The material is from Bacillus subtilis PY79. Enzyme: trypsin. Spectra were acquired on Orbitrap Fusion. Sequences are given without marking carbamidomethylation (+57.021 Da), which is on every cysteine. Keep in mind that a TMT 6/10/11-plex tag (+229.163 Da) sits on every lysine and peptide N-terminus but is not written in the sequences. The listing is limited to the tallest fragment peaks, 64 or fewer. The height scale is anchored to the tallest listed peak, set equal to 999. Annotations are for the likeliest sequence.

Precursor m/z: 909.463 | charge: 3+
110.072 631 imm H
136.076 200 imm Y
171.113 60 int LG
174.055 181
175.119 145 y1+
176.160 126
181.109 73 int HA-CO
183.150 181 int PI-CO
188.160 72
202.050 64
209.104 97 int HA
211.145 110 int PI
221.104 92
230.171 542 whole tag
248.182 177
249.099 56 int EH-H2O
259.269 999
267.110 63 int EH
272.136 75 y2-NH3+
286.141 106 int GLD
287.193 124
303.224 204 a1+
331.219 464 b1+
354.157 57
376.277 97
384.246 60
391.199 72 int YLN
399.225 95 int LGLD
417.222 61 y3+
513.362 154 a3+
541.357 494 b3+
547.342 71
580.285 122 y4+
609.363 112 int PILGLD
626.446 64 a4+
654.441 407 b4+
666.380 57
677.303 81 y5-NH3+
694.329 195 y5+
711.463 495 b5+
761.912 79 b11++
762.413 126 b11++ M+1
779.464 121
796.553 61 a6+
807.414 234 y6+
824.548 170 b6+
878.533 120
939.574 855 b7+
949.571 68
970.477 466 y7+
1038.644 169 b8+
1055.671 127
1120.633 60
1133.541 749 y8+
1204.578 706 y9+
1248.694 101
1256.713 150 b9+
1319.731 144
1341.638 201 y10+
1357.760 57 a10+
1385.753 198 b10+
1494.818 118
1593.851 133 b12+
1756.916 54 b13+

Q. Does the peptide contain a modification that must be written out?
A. Yes. The peptide carries the following: dioxidation on W9.

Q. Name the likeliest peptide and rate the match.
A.
- TPILGLDVW[Dioxidation]EHAYYLNYQNR [high]